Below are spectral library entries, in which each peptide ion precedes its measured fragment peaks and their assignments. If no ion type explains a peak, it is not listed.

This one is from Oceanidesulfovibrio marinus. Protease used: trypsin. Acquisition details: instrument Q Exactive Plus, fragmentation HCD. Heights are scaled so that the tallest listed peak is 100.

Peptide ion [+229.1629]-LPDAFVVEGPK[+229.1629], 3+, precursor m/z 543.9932
add_peak(102.055, 7) E immonium
add_peak(120.081, 77) F immonium
add_peak(201.123, 19) int VE-CO
add_peak(229.118, 19) int VE
add_peak(230.170, 36) whole tag
add_peak(237.168, 41) y2²⁺
add_peak(265.678, 7) y3²⁺
add_peak(286.139, 8) int VEG
add_peak(343.253, 23) b1
add_peak(376.275, 79) y1
add_peak(473.328, 78) y2
add_peak(530.349, 92) y3
add_peak(555.333, 16) b3
add_peak(626.370, 56) b4
add_peak(641.381, 13) y4-H2O
add_peak(659.392, 40) y4
add_peak(745.447, 9) a5
add_peak(758.460, 16) y5
add_peak(773.439, 100) b5
add_peak(844.512, 7) a6
add_peak(872.507, 49) b6
How sure: very strong

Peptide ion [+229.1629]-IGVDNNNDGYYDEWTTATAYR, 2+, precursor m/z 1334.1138
add_peak(175.119, 27) y1
add_peak(230.170, 50) whole tag
add_peak(315.258, 24) a1
add_peak(338.181, 7) y2
add_peak(343.253, 46) b1
add_peak(400.275, 21) b2
add_peak(409.218, 10) y3
add_peak(471.348, 10) a3
add_peak(499.343, 21) b3
add_peak(510.266, 11) y4
add_peak(581.303, 10) y5
add_peak(614.370, 100) b4
add_peak(682.351, 11) y6
add_peak(728.413, 9) b5
add_peak(783.399, 12) y7
add_peak(842.455, 9) b6
add_peak(956.498, 7) b7
add_peak(969.478, 18) y8
add_peak(1054.499, 6) b8-NH3
add_peak(1071.526, 75) b8
add_peak(1098.520, 50) y9
add_peak(1213.547, 8) y10
add_peak(1291.609, 9) b10
add_peak(1325.108, 18) precursor-H2O²⁺
add_peak(1325.602, 66) precursor-NH3²⁺
add_peak(1376.614, 9) y11
add_peak(1569.700, 22) b12
add_peak(1596.695, 50) y13
add_peak(1698.749, 6) b13
add_peak(2053.851, 19) y17
add_peak(2324.976, 8) y20
How sure: very strong

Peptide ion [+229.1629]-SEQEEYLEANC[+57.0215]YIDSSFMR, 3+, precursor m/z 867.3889
add_peak(102.055, 15) E immonium
add_peak(133.043, 7) C(cam) immonium
add_peak(136.076, 100) Y immonium
add_peak(175.119, 20) y1
add_peak(230.170, 17) whole tag
add_peak(243.134, 20) int LE
add_peak(275.081, 8) int NC[+57.0215]
add_peak(540.259, 9) y4
add_peak(574.303, 11) b3
add_peak(627.292, 33) y5
add_peak(703.345, 17) b4
add_peak(742.319, 35) y6
add_peak(832.388, 69) b5
add_peak(855.402, 23) y7
add_peak(995.452, 57) b6
add_peak(1018.466, 24) y8
add_peak(1108.535, 19) b7
add_peak(1178.496, 11) y9
add_peak(1237.578, 13) b8
add_peak(1292.539, 13) y10
add_peak(1363.577, 9) y11
How sure: very strong

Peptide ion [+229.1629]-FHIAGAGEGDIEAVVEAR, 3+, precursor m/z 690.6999
add_peak(120.081, 14) F immonium
add_peak(175.119, 43) y1
add_peak(246.156, 39) y2
add_peak(257.652, 21) b2²⁺
add_peak(314.193, 23) b3²⁺
add_peak(349.712, 25) b4²⁺
add_peak(375.198, 15) y3
add_peak(378.223, 70) b5²⁺
add_peak(413.742, 27) b6²⁺
add_peak(442.252, 35) b7²⁺
add_peak(474.266, 26) y4
add_peak(506.774, 27) b8²⁺
add_peak(514.297, 100) b2
add_peak(573.335, 27) y5
add_peak(592.798, 89) b10²⁺
add_peak(627.382, 29) b3
add_peak(644.372, 53) y6
add_peak(649.820, 29) y13-NH3²⁺
add_peak(658.323, 23) y13²⁺
add_peak(698.417, 25) b4
add_peak(773.414, 64) y7
add_peak(886.499, 24) y8
add_peak(1058.546, 31) y10
add_peak(1184.587, 13) b10
How sure: very strong

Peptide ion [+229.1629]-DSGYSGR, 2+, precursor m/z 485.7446
add_peak(112.087, 28) R-NH3 immonium
add_peak(136.076, 22) Y immonium
add_peak(158.092, 55) y1-NH3
add_peak(175.119, 100) y1
add_peak(215.114, 30) y2-NH3
add_peak(230.170, 40) whole tag
add_peak(232.140, 10) y2
add_peak(302.145, 18) y3-NH3
add_peak(345.196, 43) b1
add_peak(476.737, 25) precursor-H2O²⁺
add_peak(489.249, 30) b3
add_peak(539.257, 12) y5
add_peak(624.321, 18) a4
add_peak(626.289, 64) y6
add_peak(652.315, 42) b4
add_peak(739.343, 24) b5
add_peak(796.366, 17) b6
How sure: very strong